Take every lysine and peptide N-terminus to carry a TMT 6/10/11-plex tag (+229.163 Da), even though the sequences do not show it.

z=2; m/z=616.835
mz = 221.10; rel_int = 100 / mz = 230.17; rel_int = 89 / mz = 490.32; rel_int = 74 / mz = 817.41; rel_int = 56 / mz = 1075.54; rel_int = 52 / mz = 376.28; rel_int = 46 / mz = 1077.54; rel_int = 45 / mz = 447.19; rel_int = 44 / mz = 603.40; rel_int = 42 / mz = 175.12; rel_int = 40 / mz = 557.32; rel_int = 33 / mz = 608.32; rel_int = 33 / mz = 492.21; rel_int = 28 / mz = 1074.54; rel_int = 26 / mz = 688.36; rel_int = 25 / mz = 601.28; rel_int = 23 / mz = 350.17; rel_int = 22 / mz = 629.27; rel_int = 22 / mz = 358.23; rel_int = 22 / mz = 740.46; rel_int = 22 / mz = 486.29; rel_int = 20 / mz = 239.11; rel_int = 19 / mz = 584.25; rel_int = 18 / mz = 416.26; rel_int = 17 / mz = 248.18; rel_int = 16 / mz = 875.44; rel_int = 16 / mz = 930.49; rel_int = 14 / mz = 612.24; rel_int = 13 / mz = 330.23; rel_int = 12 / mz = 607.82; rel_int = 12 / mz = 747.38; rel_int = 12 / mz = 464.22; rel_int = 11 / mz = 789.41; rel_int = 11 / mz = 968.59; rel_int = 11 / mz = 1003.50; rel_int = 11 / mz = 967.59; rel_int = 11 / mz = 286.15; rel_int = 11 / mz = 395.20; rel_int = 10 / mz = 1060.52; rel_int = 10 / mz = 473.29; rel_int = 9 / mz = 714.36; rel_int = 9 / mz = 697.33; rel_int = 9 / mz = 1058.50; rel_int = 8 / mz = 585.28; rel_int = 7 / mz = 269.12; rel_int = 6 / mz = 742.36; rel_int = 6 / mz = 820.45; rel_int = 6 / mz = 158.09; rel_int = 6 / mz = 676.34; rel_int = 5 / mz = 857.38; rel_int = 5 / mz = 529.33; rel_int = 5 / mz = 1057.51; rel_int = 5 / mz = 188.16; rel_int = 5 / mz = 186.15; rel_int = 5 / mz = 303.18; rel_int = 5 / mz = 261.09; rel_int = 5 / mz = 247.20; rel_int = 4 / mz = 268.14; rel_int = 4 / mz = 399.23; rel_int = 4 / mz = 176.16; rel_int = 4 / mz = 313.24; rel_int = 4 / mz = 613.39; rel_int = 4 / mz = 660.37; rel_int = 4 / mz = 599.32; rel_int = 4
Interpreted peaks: 230.17 is intact tag, 817.41 is b5, 175.12 is y1, 557.32 is b3, 608.32 is p-NH3++, 688.36 is b4, 358.23 is b1, 486.29 is b2, 416.26 is y3, 875.44 is y7, 930.49 is b6, 330.23 is a1, 607.82 is p-H2O++, 747.38 is y6, 789.41 is a5, 286.15 is y2-NH3, 158.09 is y1-NH3, 676.34 is y5, 529.33 is a3, 303.18 is y2, 399.23 is y3-NH3, 660.37 is a4
Proposed peptide: QQAMELQR
Match confidence: secure
Other contenders: n/a
Calculated monoisotopic mass: 1231.6546 Da; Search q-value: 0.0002; Observed mass: 1231.655 Da; Order not shown by the fragments: none

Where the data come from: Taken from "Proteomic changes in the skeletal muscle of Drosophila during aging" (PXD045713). The sample was prepared from Drosophila melanogaster. The study asks how the skeletal muscle proteome of Drosophila changes with age, as part of work on the ubiquitin-conjugating enzyme UBE2D/eff in proteostasis. Thoraces from young (1-week) and old (8-week) male w1118 flies (5 biological replicates each) were TMT-labelled, pooled and fractionated, so every run holds all samples. Conditions of this sample: run type: fraction series; strain: w1118; material: thorax (skeletal muscle), male; mixed conditions: age 1 week and 8 weeks; fraction: 9. Digestion: trypsin. Fragmentation: HCD; instrument: Orbitrap Fusion.